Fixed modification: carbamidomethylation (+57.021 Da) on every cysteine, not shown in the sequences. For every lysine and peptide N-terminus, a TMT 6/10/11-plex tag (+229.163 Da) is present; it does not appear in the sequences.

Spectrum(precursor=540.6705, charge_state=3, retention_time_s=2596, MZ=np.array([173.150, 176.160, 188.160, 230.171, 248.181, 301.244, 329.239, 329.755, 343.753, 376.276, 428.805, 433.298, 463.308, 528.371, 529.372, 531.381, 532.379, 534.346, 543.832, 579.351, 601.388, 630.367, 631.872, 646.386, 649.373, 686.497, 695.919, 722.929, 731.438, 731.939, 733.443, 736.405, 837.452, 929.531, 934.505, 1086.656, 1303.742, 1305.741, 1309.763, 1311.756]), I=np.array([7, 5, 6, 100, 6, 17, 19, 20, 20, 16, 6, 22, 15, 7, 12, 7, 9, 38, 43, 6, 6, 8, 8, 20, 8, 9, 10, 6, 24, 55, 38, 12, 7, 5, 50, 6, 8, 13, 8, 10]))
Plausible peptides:
1. VKPTSDASK: high, 99%
Mass error: +2.1 ppm
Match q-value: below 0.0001
Species: Mus musculus
Observed mass: 1618.990 Da
Fragment annotation: 230.17 = cleaved tag, 301.24 = a1, 329.24 = b1, 343.75 = b2²⁺, 376.28 = y1, 463.31 = y2, 534.35 = y3, 543.83 = b6²⁺, 579.35 = b7²⁺, 646.39 = y8²⁺, 649.37 = y4, 686.50 = b2, 736.41 = y5, 837.45 = y6, 934.51 = y7, 1086.66 = b6

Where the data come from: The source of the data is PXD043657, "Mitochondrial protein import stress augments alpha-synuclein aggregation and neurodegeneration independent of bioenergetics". Biological source: Mus musculus. The sample: material: spinal cord, Triton X-100 insoluble fraction; extract: 0.5% Triton X-100 insoluble fraction. The protease used was trypsin. Run on Orbitrap Fusion Lumos.